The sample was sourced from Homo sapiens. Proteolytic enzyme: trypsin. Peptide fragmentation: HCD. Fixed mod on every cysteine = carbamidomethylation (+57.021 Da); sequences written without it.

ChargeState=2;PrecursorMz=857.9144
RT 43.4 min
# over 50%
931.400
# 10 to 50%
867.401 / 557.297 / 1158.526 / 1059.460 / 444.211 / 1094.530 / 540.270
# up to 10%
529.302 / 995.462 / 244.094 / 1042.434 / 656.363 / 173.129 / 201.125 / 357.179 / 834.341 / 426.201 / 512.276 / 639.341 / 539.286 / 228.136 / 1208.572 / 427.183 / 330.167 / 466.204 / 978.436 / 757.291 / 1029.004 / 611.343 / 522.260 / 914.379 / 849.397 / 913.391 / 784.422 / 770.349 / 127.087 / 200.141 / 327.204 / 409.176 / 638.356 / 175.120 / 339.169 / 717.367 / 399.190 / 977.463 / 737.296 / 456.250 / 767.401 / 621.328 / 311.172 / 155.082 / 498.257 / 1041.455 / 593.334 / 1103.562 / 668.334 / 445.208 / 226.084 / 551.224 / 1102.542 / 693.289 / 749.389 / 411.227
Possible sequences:
1) SLENIVQPPGEM[+15.9949]NDR (confidence 0.99)
Mods: oxidation on M12
Monoisotopic mass: 1713.7992 Da
Precursor mass error: +8.8 ppm
Share of listed intensity explained: 87%
Cleavages seen: 10 of 14
Protein match: C3a anaphylatoxin chemotactic receptor (C3AR1, Q16581)
Residues: 196-210
Taxon: Homo sapiens
Neutral mass: 1713.814 Da
Matched peaks:
- y(1) +R, 175.120
- y(4) +M[+15.9949]ND, 551.224
- y(6) +GE, 737.296
- y(7) +P, 834.341
- y(8) +P, 931.400
- y(8)++, 466.204
- y(9) +Q, 1059.460
- y(10) +V, 1158.526
- b(2) +SL, 201.125
- b(3) +E, 330.167
- b(4) +N, 444.211
- b(5) +I, 557.297
- b(6) +V, 656.363
- b(7) +Q, 784.422
- y(7)-CH4SO, 770.349
- y(8)-CH4SO, 867.401
- y(8)-H2O, 913.391
- y(8)-NH3, 914.379
- y(9)-CH4SO, 995.462
- y(9)-H2O, 1041.455
- y(9)-NH3, 1042.434
- y(10)-CH4SO, 1094.530
- b(4)-H2O, 426.201
- b(4)-NH3, 427.183
- b(5)-H2O, 539.286
- b(5)-NH3, 540.270
- b(6)-H2O, 638.356
- b(6)-NH3, 639.341
- b(7)-NH3, 767.401
- a(2), 173.129
- a(5), 529.302
- parent-NH3++, 849.397
- int PG-CO, 127.087
- int PG, 155.082
- int NI-CO, 200.141
- int EN-H2O, 226.084
- int NI, 228.136
- int EN, 244.094
- int NIV, 327.204
- int LEN-H2O, 339.169
- int LEN, 357.179
- int ENIV, 456.250